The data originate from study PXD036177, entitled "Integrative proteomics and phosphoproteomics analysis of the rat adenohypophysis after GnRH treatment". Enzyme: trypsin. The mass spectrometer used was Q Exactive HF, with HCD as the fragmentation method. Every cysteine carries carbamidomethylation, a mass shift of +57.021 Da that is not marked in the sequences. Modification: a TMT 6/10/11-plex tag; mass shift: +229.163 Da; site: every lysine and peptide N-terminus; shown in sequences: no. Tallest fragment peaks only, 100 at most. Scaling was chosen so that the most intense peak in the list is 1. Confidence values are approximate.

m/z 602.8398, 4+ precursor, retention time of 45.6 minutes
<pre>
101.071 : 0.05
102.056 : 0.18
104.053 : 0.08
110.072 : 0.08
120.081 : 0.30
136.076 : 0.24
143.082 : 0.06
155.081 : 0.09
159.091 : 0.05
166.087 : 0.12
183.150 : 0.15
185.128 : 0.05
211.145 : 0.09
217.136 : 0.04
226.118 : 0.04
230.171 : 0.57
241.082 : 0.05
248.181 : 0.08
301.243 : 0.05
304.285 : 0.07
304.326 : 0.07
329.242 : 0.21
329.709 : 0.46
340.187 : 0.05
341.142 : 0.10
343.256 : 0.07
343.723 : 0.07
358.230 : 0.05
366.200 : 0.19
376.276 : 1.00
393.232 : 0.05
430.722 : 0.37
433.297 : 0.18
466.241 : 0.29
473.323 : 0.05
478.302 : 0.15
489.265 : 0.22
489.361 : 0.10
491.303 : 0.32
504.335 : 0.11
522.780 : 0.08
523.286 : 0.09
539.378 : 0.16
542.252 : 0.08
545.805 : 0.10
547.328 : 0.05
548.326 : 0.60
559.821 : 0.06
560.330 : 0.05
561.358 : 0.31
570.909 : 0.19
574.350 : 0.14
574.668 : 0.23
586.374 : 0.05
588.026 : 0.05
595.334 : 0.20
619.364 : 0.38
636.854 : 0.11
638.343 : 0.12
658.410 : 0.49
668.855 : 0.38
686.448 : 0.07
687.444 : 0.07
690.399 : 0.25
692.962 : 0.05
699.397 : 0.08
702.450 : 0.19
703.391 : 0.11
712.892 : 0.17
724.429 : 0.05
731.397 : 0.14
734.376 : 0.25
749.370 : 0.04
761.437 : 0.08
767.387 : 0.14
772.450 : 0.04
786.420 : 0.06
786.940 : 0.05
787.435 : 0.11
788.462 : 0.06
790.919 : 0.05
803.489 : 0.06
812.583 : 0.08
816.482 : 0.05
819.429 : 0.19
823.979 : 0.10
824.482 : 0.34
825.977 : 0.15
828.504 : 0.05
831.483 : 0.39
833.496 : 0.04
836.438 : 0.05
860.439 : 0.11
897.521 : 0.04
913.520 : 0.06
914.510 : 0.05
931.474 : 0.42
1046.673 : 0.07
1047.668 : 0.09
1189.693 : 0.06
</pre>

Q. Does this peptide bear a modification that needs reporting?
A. Yes; oxidation on M7.

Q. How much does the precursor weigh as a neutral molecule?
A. Result 2407.330 Da; calc: (m/z − 1.00728) × 4.

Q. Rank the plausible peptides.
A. KDCEVVM(+15.99)MIGLPGAGK (prob. 0.95)

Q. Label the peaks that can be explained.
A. 376.276 [y1], 230.171 [whole tag], 658.410 [y5], 329.709 [y5++], 668.855 [b7++], 561.358 [y4], 734.376 [b8++], 595.334 [b6++], 702.450 [b2], 819.429 [b10++], 102.056 [imm. E], 433.297 [y2], 504.335 [y3], 545.805 [b5++], 104.053 [imm. M], 790.919 [b9++], 226.118 [int. PGA]